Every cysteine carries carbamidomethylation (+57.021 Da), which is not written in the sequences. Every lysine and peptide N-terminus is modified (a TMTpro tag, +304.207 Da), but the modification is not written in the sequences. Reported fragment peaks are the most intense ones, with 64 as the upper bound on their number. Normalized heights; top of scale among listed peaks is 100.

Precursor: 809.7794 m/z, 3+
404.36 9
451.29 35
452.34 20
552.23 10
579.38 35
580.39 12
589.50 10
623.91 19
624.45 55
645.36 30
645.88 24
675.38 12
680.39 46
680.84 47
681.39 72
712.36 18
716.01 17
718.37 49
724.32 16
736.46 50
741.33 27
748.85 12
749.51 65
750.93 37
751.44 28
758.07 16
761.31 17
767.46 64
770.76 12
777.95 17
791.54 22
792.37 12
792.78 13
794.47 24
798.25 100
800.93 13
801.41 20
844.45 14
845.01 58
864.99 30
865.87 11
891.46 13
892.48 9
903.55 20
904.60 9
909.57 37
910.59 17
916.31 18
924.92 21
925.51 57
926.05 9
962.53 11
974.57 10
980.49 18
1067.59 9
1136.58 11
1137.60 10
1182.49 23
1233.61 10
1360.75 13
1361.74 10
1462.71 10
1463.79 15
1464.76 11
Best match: ADTLVVAEEGASATQTQK (near certain, 99%)
Mods: only the fixed ones; Elemental formula: C91[13C]14H177N23[15N]4O37; Calculated mass: 2426.3150 Da; Precursor mass error: +0.6 ppm; Matched intensity: 30%; Bond coverage: 9 of 17; Protein: Zinc carboxypeptidase (KY5_1872c, A0A291Q522); Location: 563-580; Protein's organism: Streptomyces formicae; Measured neutral mass: 2426.316 Da; Residues the ladder does not order: A1-V6, E8-G10, T14-Q15
Peak labels: y1 at 451.29, y2 at 579.38, y2 iso1 at 580.39, y9-H2O 2+ at 589.50, b10 2+ at 645.36, y3 at 680.39, b11 2+ at 680.84, b12 2+ at 724.32, b13-H2O 2+ at 750.93, b14-H2O 2+ at 801.41, b6 at 903.55, b6 iso1 at 904.60, y5 at 909.57, y5 iso1 at 910.59, b16 2+ at 924.92, y6-H2O at 962.53, b7 at 974.57, y6 at 980.49, y7 at 1067.59, b11 at 1360.75, b11 iso1 at 1361.74

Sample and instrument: The sample is from Streptomyces formicae. The digest was prepared with trypsin. The fragmentation method was CID, and the measurements were made on Orbitrap Eclipse. The fragment scans are low resolution (about ±0.5 m/z).